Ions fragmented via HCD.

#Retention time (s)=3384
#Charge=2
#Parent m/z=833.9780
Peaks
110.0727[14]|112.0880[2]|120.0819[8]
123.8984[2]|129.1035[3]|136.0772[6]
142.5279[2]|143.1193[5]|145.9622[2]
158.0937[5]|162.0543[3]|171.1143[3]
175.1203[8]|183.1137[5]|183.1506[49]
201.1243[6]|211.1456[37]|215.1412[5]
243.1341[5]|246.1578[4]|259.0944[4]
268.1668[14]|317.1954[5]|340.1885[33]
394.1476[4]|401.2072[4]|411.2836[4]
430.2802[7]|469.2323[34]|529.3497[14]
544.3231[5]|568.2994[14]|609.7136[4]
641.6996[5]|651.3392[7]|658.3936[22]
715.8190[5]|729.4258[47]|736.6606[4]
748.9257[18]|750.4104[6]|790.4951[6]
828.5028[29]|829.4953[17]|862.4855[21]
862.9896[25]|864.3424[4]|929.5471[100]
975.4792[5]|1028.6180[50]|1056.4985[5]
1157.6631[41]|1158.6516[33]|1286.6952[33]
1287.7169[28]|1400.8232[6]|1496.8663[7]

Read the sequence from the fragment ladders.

Precursor m/z 833.9780, charge 2+, neutral mass 1665.941 Da.

Take water plus a proton (19.018) as the start and read the y series from the C-terminus:
y1 175.1203: +156.1025 = R
y2 246.1578: +71.0375 = A
y3 317.1954: +71.0376 = A
y4 430.2802: +113.0848 = L/I
y5 529.3497: +99.0695 = V
y6 658.3936: +129.0439 = E
y7 729.4258: +71.0322 = A
y8 828.5028: +99.0770 = V
y9 929.5471: +101.0443 = T
y10 1028.6180: +99.0709 = V
y11 1157.6631: +129.0451 = E
y12 1286.6952: +129.0321 = E
Final y -> MH+: 380.25 = an unread stretch

b ions: N-terminus first, starting mass one proton (1.007):
b2 171.1143: +170.1070 = a mass that would fit A + V, or G + L/I
b3 268.1668: +97.0525 = P

Between the cleavages of b 268.1668 and y 1286.6952, by the precursor mass: 113.09 = L/I

These singly charged ions give only part of the sequence: <gap 170.1070>PLEEVTVAEVLAAR. Read L as L or I.

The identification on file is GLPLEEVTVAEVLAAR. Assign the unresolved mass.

GL weighs 170.106, for the gap of 170.1070.
Its calculated mass is 1665.930 Da, and the precursor gives 1665.941.

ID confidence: very high
Interpreted peaks:
- Imm-R-NH3, 112.0880
- a2, 143.1193
- y1-NH3, 158.0937
- b2, 171.1143
- y1, 175.1203
- internal VT-H2O, 183.1137
- internal LP-CO, 183.1506
- internal VT, 201.1243
- internal LP, 211.1456
- internal LE-CO, 215.1412
- internal LE, 243.1341
- y2, 246.1578
- internal EE, 259.0944
- b3, 268.1668
- y3, 317.1954
- internal PLE, 340.1885
- internal TVAE, 401.2072
- y4, 430.2802
- internal PLEE, 469.2323
- y5, 529.3497
- internal PLEEV, 568.2994
- y6, 658.3936
- y7, 729.4258
- y14^2, 748.9257
- y8, 828.5028
- y9, 929.5471
- y10, 1028.6180
- y11, 1157.6631
- y12, 1286.6952